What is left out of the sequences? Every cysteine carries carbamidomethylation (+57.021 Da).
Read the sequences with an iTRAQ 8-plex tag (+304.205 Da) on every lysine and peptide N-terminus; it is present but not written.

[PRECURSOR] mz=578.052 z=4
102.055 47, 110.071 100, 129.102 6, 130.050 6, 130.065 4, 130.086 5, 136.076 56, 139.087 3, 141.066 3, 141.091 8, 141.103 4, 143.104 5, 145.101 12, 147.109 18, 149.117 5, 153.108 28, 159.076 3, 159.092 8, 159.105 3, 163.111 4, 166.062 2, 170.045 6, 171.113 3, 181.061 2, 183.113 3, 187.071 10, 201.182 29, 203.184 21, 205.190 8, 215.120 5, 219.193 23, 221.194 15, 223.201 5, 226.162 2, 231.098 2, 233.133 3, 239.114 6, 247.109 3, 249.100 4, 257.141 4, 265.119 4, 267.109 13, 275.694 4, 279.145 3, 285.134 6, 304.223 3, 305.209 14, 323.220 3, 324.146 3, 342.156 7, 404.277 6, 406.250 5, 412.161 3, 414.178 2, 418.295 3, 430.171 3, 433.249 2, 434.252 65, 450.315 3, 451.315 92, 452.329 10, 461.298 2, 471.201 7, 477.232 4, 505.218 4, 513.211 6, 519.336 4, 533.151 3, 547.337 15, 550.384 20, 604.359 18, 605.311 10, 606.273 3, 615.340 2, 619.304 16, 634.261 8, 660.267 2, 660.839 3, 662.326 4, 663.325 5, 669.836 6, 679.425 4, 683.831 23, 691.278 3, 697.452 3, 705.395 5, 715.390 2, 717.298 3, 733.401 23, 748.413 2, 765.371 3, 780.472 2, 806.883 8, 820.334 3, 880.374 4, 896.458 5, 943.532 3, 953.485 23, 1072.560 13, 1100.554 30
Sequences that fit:
1. ELGEYGFHEYTEVK | 99%
Mods: only the fixed ones
Theoretical neutral mass: 2308.1837 Da
Explained intensity: 63%
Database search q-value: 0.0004
Ion assignments: imm(E) 102.055; imm(H) 110.071; imm(Y) 136.076; internal-GE-CO 159.076; internal-LG 171.113; internal-GE 187.071; y1^2 226.162; internal-TE 231.098; internal-HE-CO 239.114; internal-YT 265.119; internal-HE 267.109; y2^2 275.694; internal-FH 285.134; cleaved tag 305.209; internal-GFH 342.156; internal-HEY-H2O 412.161; internal-FHE 414.178; internal-HEY 430.171; b1 434.252; y1 451.315; internal-YGFH 505.218; a2 519.336; b2 547.337; y2 550.384; b3 604.359; b8^2 619.304; y3 679.425; b9^2 683.831; b4-H2O 715.390; b4 733.401; b10^2 765.371; y4 780.472; b11-H2O^2 806.883; b5 896.458; y5 943.532; b6 953.485; a7 1072.560; b7 1100.554

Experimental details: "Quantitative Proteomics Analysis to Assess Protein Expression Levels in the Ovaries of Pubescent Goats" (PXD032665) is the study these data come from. Organism of origin: Capra hircus. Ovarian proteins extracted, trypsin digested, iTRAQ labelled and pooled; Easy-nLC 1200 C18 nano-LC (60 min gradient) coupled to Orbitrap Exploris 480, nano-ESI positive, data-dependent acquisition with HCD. Sample details: strain: Anhui white goat; material: ovary; itraq mix: prepubertal and pubertal ovaries. The protease used was trypsin.